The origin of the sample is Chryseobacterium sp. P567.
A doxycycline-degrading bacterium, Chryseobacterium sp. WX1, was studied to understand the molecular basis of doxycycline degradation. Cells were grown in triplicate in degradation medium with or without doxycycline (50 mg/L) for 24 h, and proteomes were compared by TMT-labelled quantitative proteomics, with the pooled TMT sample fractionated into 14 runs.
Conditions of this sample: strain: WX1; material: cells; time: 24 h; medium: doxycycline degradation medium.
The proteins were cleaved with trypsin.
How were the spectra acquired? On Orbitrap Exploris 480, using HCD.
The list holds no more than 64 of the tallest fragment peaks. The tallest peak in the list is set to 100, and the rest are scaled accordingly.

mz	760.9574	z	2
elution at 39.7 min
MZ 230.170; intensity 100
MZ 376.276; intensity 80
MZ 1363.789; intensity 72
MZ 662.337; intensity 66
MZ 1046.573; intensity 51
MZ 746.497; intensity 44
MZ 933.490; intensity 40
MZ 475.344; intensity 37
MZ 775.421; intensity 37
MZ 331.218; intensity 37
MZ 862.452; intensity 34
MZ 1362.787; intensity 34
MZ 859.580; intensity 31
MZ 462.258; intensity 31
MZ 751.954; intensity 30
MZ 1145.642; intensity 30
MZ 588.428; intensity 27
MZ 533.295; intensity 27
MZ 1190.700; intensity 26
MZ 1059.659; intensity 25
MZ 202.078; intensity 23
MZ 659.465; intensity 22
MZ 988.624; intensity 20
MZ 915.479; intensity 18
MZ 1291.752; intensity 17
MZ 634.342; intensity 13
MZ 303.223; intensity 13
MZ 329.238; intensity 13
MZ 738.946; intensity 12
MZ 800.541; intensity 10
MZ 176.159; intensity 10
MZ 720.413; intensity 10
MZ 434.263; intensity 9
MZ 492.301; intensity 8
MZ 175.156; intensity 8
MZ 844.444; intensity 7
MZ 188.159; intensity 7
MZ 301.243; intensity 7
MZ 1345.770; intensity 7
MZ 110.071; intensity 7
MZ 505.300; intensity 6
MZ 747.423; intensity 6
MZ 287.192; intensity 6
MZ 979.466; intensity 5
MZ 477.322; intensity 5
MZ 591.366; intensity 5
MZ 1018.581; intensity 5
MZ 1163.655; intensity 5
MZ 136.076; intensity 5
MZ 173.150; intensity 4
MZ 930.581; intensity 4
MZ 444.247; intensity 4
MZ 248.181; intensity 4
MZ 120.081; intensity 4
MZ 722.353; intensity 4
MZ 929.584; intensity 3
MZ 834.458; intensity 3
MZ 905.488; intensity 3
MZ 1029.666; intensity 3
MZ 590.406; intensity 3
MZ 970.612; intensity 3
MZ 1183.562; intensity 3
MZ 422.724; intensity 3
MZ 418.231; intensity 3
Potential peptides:
1. (tmt)-TMAELSALVK(tmt): confident
Molecular formula: C62[13C]8H123N13[15N]2O19S | Theoretical neutral mass: 1519.9049 Da | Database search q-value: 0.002 | Measured neutral mass: 1519.900 Da
Marked peaks: y1 at 376.28, y2 at 475.34, y3 at 588.43, y4 at 659.47, y5 at 746.50, y6 at 859.58, y7 at 988.62, y8 at 1059.66, y9 at 1190.70, b1 at 331.22, b2 at 462.26, b3 at 533.30, b4 at 662.34, b5 at 775.42, b6 at 862.45, b7 at 933.49, b8 at 1046.57, b9 at 1145.64, y7-H2O at 970.61, b2-H2O at 444.25, b6-H2O at 844.44, b7-H2O at 915.48, a1 at 303.22, a2 at 434.26, a3 at 505.30, a4 at 634.34, a5 at 747.42, a6 at 834.46, a8 at 1018.58, prec-H2O²⁺ at 751.95, cleaved tag at 230.17